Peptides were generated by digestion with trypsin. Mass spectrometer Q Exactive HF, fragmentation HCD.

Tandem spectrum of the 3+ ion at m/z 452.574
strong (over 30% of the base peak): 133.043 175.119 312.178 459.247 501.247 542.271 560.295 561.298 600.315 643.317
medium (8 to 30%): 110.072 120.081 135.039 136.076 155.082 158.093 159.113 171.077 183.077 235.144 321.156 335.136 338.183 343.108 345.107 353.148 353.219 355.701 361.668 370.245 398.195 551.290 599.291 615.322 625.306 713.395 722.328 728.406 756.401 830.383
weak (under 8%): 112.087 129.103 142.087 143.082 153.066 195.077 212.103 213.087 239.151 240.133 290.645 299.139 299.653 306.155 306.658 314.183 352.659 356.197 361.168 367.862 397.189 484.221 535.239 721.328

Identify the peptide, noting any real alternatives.
1. VRDGNTLVYYR, 0.99

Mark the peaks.
| m/z | ion |
|---|---|
| 112.087 | imm R-NH3 |
| 136.076 | imm Y |
| 158.093 | y1-NH3 |
| 175.119 | y1 |
| 239.151 | b2-NH3 |
| 321.156 | y2-NH3 |
| 338.183 | y2 |
| 484.221 | y3-NH3 |
| 501.247 | y3 |
| 542.271 | b5 |
| 600.315 | y4 |
| 615.322 | a6 |
| 625.306 | b6-H2O |
| 643.317 | b6 |
| 713.395 | y5 |
| 728.406 | a7 |
| 756.401 | b7 |

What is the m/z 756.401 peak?
The peak at m/z 756.401 belongs to b7, i.e. the first 7 residues (VRDGNTL), charge 1+.

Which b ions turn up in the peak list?
b5, b6 and b7.

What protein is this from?
Complement component C9 (C9, A0A384C7Q7, Ursus maritimus), residues 184 to 194.

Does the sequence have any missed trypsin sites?
1, after R2.